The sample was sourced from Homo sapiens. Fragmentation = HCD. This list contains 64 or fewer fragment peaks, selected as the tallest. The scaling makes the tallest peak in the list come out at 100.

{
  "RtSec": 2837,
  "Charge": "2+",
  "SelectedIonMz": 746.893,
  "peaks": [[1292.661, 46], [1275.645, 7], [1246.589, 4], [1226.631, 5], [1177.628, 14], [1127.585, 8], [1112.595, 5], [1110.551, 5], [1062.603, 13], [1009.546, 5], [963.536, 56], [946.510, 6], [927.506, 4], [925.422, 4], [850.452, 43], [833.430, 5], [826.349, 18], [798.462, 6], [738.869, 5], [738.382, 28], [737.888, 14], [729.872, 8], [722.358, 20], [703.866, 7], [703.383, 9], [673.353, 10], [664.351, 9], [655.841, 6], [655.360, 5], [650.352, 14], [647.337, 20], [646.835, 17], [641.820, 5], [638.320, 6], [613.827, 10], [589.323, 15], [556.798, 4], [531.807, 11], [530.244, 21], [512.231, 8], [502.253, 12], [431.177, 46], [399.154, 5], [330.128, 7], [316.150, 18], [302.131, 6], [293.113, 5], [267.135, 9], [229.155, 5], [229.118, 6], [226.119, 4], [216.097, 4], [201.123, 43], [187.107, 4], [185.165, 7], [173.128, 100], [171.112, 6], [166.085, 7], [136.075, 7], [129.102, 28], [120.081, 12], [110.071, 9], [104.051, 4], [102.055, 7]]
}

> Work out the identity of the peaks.
imm F at 120.081; y1 at 166.085; a2 at 173.128; b2 at 201.123; int. NT at 216.097; int. LD at 229.118; y2 at 267.135; b3 at 316.150; int. DDV at 330.128; b4 at 431.177; a5 at 502.253; b5-H2O at 512.231; b5 at 530.244; y9²⁺ at 531.807; b10²⁺ at 556.798; y10²⁺ at 589.323; b11²⁺ at 613.827; y11-NH3²⁺ at 638.320; y11²⁺ at 646.835; y11²⁺+i at 647.337; b12-NH3²⁺ at 655.841; b12²⁺ at 664.351; y12²⁺ at 703.383; y6 at 722.358; precursor-H2O²⁺ at 737.888; precursor-NH3²⁺ at 738.382; y7-NH3 at 833.430; y7 at 850.452; y8-NH3 at 946.510; y8 at 963.536; y9 at 1062.603; b10 at 1112.595; y10 at 1177.628; b11 at 1226.631; y11-NH3 at 1275.645; y11 at 1292.661

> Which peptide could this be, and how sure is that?
* SLDDVIKRANNTF | 99%

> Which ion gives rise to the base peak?
Peak at m/z 173.128, assigned a2: the first 2 residues (SL), charge 1+, minus CO.